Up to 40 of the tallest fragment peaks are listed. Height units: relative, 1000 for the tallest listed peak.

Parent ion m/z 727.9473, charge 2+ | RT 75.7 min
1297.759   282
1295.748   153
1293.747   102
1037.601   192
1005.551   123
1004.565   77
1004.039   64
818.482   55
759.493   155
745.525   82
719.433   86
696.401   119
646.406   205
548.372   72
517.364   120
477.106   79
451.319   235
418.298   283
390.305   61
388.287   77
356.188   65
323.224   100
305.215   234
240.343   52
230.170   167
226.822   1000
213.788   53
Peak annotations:
intact tag 305.22
a1+ 390.31
b1+ 418.30
y1+ 451.32
b2+ 517.36
b3+ 646.41
y3+ 696.40
prec-NH3++ 719.43
b4+ 759.49
b6+ 1004.57
y6+ 1037.60
Best candidate: [TMTpro]-IVELMNK[TMTpro] - 0.95
Mods: a TMTpro tag on the N-terminus and a TMTpro tag on K7; Molecular formula: C53[13C]14H117N11[15N]4O17S; Error: -1.6 ppm; Explained intensity: 41%; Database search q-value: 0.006; Protein: HemA protein (hemA, Q6MHU1); Location: 214-220; Protein's organism: Bdellovibrio bacteriovorus; Order taken from the database: M5-N6

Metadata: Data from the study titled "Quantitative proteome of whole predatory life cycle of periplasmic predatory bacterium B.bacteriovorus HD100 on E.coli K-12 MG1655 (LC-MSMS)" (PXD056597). Source organism: Bdellovibrio bacteriovorus HD100. Sample conditions: strain: HD100 and K-12 MG1655; material: cell pellet; genotype: wild type; medium: Ca/HEPES buffer. Enzymatic digestion was performed using trypsin. What were the spectra measured on? Orbitrap Fusion Lumos.